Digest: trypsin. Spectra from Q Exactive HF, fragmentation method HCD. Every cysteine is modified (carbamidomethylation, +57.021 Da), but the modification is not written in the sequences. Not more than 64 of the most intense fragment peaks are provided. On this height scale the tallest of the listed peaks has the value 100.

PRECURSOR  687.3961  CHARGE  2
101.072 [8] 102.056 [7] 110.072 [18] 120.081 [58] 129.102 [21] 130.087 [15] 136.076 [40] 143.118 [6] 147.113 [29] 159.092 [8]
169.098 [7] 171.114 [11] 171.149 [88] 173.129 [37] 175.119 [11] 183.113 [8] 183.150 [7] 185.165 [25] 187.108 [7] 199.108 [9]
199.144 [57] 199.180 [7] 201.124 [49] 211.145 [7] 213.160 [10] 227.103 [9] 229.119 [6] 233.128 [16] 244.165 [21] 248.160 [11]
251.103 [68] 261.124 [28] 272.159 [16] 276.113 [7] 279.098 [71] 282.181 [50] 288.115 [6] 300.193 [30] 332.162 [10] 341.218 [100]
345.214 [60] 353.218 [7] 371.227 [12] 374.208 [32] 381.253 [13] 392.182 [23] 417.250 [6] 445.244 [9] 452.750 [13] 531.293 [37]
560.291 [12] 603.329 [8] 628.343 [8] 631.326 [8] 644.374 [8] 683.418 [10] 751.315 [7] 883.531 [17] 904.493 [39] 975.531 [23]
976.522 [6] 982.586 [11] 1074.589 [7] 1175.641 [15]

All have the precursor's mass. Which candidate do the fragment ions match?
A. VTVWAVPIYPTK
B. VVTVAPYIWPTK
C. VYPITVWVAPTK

B

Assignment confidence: 99%
Peak assignments:
| m/z | ion |
|---|---|
| 129.102 | y1-H2O |
| 130.087 | y1-NH3 |
| 136.076 | imm. Y |
| 147.113 | y1 |
| 159.092 | imm. W |
| 171.149 | a2 |
| 199.144 | b2 |
| 248.160 | y2 |
| 272.159 | internal TVA |
| 282.181 | b3-H2O |
| 300.193 | b3 |
| 332.162 | internal APY |
| 345.214 | y3 |
| 371.227 | internal VTVA |
| 374.208 | internal PYI |
| 381.253 | b4-H2O |
| 445.244 | internal APYI |
| 452.750 | y7²⁺ |
| 531.293 | y4 |
| 560.291 | internal PYIW |
| 644.374 | y5 |
| 904.493 | y7 |
| 975.531 | y8 |
| 1074.589 | y9 |
| 1175.641 | y10 |